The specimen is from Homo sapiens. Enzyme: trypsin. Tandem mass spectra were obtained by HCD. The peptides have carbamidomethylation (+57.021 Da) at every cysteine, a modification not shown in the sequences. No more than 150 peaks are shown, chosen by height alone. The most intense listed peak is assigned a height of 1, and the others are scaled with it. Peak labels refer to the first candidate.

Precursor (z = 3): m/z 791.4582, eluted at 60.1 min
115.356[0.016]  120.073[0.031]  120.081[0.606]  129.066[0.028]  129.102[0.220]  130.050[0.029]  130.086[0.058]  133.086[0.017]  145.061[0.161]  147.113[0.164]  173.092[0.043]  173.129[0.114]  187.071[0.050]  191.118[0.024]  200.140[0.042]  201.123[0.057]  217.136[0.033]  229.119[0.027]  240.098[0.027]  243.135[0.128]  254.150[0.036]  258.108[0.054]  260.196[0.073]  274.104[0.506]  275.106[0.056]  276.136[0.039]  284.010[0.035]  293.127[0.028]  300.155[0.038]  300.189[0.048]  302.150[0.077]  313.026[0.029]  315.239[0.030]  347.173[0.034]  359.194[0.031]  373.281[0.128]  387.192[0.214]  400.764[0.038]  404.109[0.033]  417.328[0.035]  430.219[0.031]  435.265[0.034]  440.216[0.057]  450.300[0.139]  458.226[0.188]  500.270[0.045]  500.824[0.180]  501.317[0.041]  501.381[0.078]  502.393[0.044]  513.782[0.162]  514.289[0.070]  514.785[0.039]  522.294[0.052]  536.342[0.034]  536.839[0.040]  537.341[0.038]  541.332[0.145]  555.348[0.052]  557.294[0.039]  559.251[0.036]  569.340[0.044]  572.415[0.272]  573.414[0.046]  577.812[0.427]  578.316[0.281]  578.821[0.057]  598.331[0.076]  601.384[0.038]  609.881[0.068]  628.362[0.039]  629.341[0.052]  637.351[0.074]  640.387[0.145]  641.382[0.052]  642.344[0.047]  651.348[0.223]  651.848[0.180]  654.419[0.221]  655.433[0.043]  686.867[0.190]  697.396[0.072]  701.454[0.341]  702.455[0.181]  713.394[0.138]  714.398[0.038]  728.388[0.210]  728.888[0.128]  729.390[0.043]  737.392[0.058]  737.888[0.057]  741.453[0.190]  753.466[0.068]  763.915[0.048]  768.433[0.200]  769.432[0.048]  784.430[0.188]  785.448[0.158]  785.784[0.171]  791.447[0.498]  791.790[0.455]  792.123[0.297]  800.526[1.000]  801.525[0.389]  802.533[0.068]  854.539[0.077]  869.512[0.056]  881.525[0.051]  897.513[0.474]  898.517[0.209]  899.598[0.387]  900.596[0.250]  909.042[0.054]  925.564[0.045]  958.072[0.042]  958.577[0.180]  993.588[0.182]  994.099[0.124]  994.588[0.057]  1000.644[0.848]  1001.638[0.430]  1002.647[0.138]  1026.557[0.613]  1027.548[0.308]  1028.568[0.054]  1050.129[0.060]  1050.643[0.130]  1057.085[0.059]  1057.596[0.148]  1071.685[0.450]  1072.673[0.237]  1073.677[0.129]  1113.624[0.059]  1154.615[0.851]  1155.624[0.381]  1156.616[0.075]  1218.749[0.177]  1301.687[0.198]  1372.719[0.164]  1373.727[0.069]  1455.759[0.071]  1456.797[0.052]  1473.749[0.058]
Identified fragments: 147.11 (y1 +K), 260.20 (y2 +I), 373.28 (y3 +L), 501.38 (y4 +K), 572.42 (y5 +A), 701.45 (y6 +E), 800.53 (y7 +V), 400.76 (y7^2), 899.60 (y8 +V), 450.30 (y8^2), 1000.64 (y9 +T), 500.82 (y9^2), 1071.69 (y10 +A), 536.34 (y10^2), 1218.75 (y11 +F), 609.88 (y11^2), 958.07 (y17^2), 993.59 (y18^2 +A), 1050.13 (y19^2 +L), 145.06 (b2 +SG), 274.10 (b3 +E), 387.19 (b4 +L), 458.23 (b5 +A), 557.29 (b6 +V), 713.39 (b7 +R), 784.43 (b8 +A), 897.51 (b9 +L), 1026.56 (b10 +E), 513.78 (b10^2), 1154.62 (b11 +Q), 577.81 (b11^2), 1301.69 (b12 +F), 651.35 (b12^2), 1372.72 (b13 +A), 686.87 (b13^2), 1473.75 (b14 +T), 737.39 (b14^2), 1057.09 (b20^2), 1113.62 (b21^2 +I), 129.10 (y1-H2O), 130.09 (y1-NH3), 440.22 (b5-H2O), 642.34 (b12-H2O^2), 1455.76 (b14-H2O), 728.39 (b14-H2O^2), 359.19 (a4), 785.45 (prec-H2O^3), 173.09 (int(AT)), 173.13 (int(TV-CO)), 187.07 (int(GE)), 200.14 (int(AK)), 201.12 (int(TV)), 229.12 (int(VE)), 240.10 (int(EQ-H2O)), 243.14 (int(EL)), 258.11 (int(EQ)), 276.14 (int(QF)), 300.16 (int(GEL)), 347.17 (int(QFA)), 120.08 (Imm-F), 275.11 (b3 isotope), 536.84 (y10^2 isotope), 537.34 (y10^2 2nd isotope), 573.41 (y5 isotope), 578.32 (b11^2 isotope), 578.82 (b11^2 2nd isotope), 651.85 (b12^2 isotope), 702.46 (y6 isotope), 714.40 (b7 isotope), 728.89 (b14-H2O^2 isotope), 729.39 (b14-H2O^2 2nd isotope), 737.89 (b14^2 isotope), 785.78 (prec-H2O^3 isotope), 801.53 (y7 isotope), 802.53 (y7 2nd isotope), 898.52 (b9 isotope), 900.60 (y8 isotope), 1155.62 (b11 isotope), 1373.73 (b13 isotope)
Sequence: SGELAVRALEQFATVVEAKLIK
Confidence: very strong, 99%
Other candidates: nothing close
Mods: none; Calculated mass: 2371.3475 Da; Source protein: Very long-chain specific acyl-CoA dehydrogenase, mitochondrial (ACADVL, P49748); Protein positions: 532-553; Species: Homo sapiens; Observed mass: 2371.353 Da; Stretches of unproven order: S1-G2